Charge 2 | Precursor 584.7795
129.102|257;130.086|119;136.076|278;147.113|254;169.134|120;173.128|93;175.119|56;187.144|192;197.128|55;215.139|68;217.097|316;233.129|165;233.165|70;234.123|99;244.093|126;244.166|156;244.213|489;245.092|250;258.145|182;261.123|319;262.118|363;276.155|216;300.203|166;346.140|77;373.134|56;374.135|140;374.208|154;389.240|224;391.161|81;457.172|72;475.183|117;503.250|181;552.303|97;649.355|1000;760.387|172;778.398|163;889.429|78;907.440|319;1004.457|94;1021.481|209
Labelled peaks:
147.113  y1 +K
276.155  y2 +E
389.240  y3 +I
552.303  y4 +Y
649.355  y5 +P
778.398  y6 +E
907.440  y7 +E
1021.481  y8 +N
262.118  b2 +FN
391.161  b3 +E
129.102  y1-H2O
130.086  y1-NH3
258.145  y2-H2O
760.387  y6-H2O
889.429  y7-H2O
1004.457  y8-NH3
245.092  b2-NH3
374.135  b3-NH3
234.123  a2
233.129  PY-CO internal
244.093  NE internal
261.123  PY internal
373.134  NEE internal
374.208  PYI internal
503.250  EPYI internal
136.076  immonium Y
Assignment: FNEEPYIEK
Est. probability: 99%
Modified residues: none
Elemental formula: C54H77N11O18
Theoretical neutral mass: 1167.5448 Da
Matched intensity: 73%
Cleavages seen: 8 of 8
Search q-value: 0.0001
Order not fixed by the main ion series: none

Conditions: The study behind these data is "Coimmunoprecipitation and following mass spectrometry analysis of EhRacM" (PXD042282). Biological source: Entamoeba histolytica HM-1:IMSS. Conditions of this sample: strain: HM-1:IMSS; material: trophozoites; genotype: empty vector (pEhEx-HA mock); treatment: DSP crosslinking; medium: BIS medium; extract: anti-HA co-immunoprecipitation eluate. Digestion of the proteins employed trypsin. The instrument used was Orbitrap Fusion Lumos.